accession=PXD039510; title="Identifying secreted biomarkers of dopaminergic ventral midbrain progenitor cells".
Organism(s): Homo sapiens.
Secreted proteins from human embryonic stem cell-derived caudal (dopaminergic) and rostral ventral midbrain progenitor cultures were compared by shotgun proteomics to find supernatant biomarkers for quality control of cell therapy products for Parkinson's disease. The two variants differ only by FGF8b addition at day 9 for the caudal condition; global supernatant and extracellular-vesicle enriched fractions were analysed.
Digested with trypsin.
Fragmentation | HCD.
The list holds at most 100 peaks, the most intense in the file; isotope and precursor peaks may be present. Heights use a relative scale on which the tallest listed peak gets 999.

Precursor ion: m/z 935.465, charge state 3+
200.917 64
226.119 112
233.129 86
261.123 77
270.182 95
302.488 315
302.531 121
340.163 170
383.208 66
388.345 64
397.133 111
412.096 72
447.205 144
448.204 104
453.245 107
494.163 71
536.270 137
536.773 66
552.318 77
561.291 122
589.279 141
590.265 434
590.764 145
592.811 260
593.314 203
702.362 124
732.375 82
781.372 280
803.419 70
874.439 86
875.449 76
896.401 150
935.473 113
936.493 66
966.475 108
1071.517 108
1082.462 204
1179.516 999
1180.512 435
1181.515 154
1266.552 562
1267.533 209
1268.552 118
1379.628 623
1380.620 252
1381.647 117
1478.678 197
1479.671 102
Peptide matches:
#1 AAPYWITAPQNLVLSPGEDGTLIC[Cysteinyl]R: 0.85
PTMs: cysteinylation on C24
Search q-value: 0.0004
Protein match: Neuronal cell adhesion molecule (NRCAM, Q92823)
Position in protein: 359-383
Observed mass: 2803.373 Da
Marked peaks: 226.12 (int(PQ)) | 233.13 (int(PY-CO)) | 261.12 (int(PY)) | 340.16 (int(PQN)) | 397.13 (y(2)) | 447.21 (int(PYW)) | 453.25 (int(PQNL)) | 552.32 (int(PQNLV)) | 589.28 (b(5)) | 590.27 (y(10)(2+)) | 590.76 (y(10)(2+) isotope) | 702.36 (b(6)) | 732.38 (int(PYWITA)) | 781.37 (y(6)) | 803.42 (b(7)) | 874.44 (b(8)) | 875.45 (b(8) isotope) | 896.40 (y(7)) | 1082.46 (y(9)) | 1179.52 (y(10)) | 1180.51 (y(10) isotope) | 1181.52 (y(10) 2nd isotope) | 1266.55 (y(11)) | 1379.63 (y(12)) | 1380.62 (y(12) isotope) | 1478.68 (y(13)) | 1479.67 (y(13) isotope)